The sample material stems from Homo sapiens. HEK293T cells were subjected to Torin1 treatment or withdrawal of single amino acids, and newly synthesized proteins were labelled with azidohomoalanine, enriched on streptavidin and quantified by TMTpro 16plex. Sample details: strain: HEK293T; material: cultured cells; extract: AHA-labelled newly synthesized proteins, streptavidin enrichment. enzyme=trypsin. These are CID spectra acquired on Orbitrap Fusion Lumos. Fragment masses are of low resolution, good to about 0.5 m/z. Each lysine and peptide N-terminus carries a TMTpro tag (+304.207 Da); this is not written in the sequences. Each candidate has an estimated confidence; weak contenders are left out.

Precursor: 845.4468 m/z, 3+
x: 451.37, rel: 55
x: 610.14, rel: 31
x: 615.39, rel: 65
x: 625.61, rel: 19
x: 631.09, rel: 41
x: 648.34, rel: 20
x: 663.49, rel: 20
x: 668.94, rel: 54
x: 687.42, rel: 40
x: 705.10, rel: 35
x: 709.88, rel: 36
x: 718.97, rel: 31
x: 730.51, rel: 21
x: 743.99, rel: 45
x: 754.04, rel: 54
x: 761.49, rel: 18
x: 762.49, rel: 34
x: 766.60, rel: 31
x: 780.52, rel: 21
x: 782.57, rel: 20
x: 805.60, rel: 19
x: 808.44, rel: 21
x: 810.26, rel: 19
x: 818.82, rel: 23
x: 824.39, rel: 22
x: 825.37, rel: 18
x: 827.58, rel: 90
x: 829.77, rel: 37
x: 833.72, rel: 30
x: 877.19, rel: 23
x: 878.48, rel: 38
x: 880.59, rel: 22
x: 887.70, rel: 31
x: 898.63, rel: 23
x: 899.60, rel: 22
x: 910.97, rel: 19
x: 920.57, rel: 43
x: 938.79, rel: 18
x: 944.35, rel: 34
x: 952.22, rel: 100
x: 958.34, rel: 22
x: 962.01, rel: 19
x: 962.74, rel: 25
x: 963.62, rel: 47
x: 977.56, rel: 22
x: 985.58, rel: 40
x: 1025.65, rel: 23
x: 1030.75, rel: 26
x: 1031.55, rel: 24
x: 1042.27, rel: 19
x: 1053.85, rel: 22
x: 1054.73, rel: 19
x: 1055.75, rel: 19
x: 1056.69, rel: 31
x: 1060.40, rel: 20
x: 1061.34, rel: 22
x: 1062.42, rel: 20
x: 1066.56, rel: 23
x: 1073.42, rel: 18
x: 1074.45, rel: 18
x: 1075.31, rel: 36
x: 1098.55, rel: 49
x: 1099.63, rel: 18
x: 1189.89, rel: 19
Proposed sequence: ALEDFTLDNILSHIYYFR, probability 90%
Modifications: only the fixed ones
Calculated monoisotopic mass: 2533.3178 Da
Source protein: DNA repair protein RAD51 homolog 3 (RAD51C, O43502)
Location: 195-212
Taxon: Homo sapiens
Fragment assignments:
648.34: y4
663.49: y10++
709.88: b10-H2O++
718.97: b10++
761.49: y5
766.60: b11-H2O++
880.59: b5 or y6-H2O
887.70: b13++
898.63: y6
944.35: b14++
985.58: y7
1025.65: b15++
1098.55: y8
1099.63: y8 iso1